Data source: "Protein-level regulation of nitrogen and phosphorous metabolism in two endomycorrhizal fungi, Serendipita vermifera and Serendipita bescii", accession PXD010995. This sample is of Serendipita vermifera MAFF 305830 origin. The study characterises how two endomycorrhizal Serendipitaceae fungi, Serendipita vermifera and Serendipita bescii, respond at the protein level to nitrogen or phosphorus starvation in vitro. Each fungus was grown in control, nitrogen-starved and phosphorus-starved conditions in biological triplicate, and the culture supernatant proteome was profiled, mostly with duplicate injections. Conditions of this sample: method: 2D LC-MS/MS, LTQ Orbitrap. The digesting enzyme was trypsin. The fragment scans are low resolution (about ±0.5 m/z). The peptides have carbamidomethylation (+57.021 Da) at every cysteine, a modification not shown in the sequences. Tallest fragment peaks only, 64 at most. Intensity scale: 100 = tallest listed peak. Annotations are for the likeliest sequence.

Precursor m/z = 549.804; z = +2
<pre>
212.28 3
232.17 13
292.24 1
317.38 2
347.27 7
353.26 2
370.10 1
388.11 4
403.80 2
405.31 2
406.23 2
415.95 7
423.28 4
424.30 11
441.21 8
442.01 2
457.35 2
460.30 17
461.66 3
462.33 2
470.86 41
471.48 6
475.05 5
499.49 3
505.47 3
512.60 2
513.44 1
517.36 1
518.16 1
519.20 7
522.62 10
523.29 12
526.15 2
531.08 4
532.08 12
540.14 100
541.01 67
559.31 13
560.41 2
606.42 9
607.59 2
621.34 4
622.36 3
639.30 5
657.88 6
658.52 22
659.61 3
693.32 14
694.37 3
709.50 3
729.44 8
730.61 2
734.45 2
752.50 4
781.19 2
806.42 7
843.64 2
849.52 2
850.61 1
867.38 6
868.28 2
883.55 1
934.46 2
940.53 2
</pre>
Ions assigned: 540.14: b6; 470.86: y9++; 658.52: y6; 460.30: y4; 559.31: y5; 232.17: y2; 523.29: b6-NH3; 424.30: b5-NH3; 729.44: y7; 441.21: b5; 347.27: y3; 867.38: b9; 639.30: b7; 752.50: b8; 621.34: b7-H2O; 423.28: b5-H2O; 659.61: y6 M+1; 499.49: y10++; 849.52: b9-H2O; 843.64: y8; 730.61: y7 M+1; 560.41: y5 M+1; 868.28: b9 M+1; 850.61: b9-H2O M+1
Potential peptides:
1. TGPNAVVIDGR (almost certain, 99%)
Molecular formula: C46H79N15O16; Theoretical neutral mass: 1097.5829 Da; Explained intensity: 58%; Bonds covered: 9 of 10; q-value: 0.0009; Protein match: Peptidase A1 domain-containing protein (M408DRAFT_73127, A0A0C2XAH9); Position in protein: 406-416; Organism: Serendipita vermifera; Precursor neutral mass: 1097.593 Da